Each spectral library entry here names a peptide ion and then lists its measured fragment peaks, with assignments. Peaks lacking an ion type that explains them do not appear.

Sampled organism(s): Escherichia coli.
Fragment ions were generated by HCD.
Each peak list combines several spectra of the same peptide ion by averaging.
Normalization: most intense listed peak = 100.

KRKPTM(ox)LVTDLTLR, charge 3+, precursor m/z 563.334
175.120 25 y1
379.725 9 b6++
389.255 9 y3
436.267 21 b7++
485.801 25 b8++
502.339 36 y4
542.006 26 parent-CH4SO+++
557.334 9 parent-H2O+++
557.666 15 parent-NH3+++
617.370 23 y5
718.414 100 y6
817.483 33 y7
930.569 14 y8
How sure: 0.99